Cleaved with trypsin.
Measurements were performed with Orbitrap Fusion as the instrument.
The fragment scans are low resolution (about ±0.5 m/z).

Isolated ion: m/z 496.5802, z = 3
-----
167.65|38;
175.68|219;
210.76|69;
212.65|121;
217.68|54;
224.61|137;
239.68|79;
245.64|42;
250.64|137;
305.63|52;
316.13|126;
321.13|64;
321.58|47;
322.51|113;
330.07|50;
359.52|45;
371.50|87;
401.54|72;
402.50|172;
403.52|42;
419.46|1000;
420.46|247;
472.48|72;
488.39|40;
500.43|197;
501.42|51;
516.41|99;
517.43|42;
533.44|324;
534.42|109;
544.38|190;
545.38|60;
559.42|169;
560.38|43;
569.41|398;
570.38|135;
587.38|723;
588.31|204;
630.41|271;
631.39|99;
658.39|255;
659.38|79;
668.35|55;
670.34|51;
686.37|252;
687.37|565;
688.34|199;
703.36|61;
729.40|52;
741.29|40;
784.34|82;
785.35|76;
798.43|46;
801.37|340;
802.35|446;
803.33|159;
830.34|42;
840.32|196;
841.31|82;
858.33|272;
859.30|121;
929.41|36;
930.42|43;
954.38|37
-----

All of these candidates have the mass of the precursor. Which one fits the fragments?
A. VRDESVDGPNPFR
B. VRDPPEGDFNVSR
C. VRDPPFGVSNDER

VRDESVDGPNPFR, labeled A.

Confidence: very high
Matched peaks:
y3 +PFR: 419.46
y4 +N: 533.44
y5 +P: 630.41
y6 +G: 687.37
y7 +D: 802.35
y10++ +ESV: 559.42
b4: 500.43
b4++: 250.64
b5 +S: 587.38
b6 +V: 686.37
b7 +D: 801.37
b8 +G: 858.33
b5-H2O: 569.41
b6-H2O: 668.35
y3 M+1: 420.46
b4 M+1: 501.42
y4 M+1: 534.42
b5-H2O M+1: 570.38
b5 M+1: 588.31
y5 M+1: 631.39
y6 M+1: 688.34
y7 M+1: 803.33
b8 M+1: 859.30